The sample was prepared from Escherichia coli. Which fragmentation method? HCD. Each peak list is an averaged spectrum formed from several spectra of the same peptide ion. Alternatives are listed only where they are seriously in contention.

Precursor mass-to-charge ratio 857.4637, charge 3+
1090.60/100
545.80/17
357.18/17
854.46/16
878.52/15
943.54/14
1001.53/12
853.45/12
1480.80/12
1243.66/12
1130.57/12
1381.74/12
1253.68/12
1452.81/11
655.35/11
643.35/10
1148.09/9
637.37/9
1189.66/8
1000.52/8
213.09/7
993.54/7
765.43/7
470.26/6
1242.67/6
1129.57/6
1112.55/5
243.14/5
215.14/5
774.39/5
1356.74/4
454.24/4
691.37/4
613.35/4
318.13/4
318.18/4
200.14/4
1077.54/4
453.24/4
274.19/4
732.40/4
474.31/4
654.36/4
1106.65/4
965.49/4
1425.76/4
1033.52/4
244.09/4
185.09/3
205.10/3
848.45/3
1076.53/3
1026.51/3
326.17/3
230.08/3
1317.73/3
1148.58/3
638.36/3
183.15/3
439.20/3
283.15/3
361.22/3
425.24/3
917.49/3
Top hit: FGIVQRLEFYQVPDLQYIVSR
Estimated probability: 99%
PTMs: none
Formula: C121H184N30O32
Calculated mass: 2569.3693 Da
Species: Escherichia coli
Residues whose order the peaks leave open: F1-G2, V4-E8, V19-R21
Interpreted peaks:
1090.60/100 [?]
545.80/17 [b9^2]
357.18/17 [int. DLQ]
854.46/16 [?]
878.52/15 [y7]
943.54/14 [b8]
1001.53/12 [?]
853.45/12 [?]
1480.80/12 [b12]
1243.66/12 [?]
1130.57/12 [?]
1381.74/12 [b11]
1253.68/12 [b10]
1452.81/11 [a12]
655.35/11 [?]
643.35/10 [?]
1148.09/9 [?]
637.37/9 [y5]
1189.66/8 [y10]
1000.52/8 [?]
213.09/7 [int. PD]
993.54/7 [y8]
765.43/7 [y6]
470.26/6 [?]
1242.67/6 [?]
1129.57/6 [?]
1112.55/5 [?]
243.14/5 [int. LE]
215.14/5 [int. LE-CO]
774.39/5 [?]
1356.74/4 [?]
454.24/4 [int. PDLQ]
691.37/4 [b11^2]
613.35/4 [?]
318.13/4 [?]
318.18/4 [b3]
200.14/4 [?]
1077.54/4 [?]
453.24/4 [?]
274.19/4 [?]
732.40/4 [b12-NH3^2]
474.31/4 [y4]
654.36/4 [?]
1106.65/4 [?]
965.49/4 [?]
1425.76/4 [?]
1033.52/4 [?]
244.09/4 [?]
185.09/3 [int. PD-CO]
205.10/3 [b2]
848.45/3 [?]
1076.53/3 [?]
1026.51/3 [?]
326.17/3 [int. PDL]
230.08/3 [?]
1317.73/3 [y11]
1148.58/3 [?]
638.36/3 [y5 iso1]
183.15/3 [?]
439.20/3 [int. FYQ]
283.15/3 [?]
361.22/3 [y3]
425.24/3 [int. VPDL]
917.49/3 [?]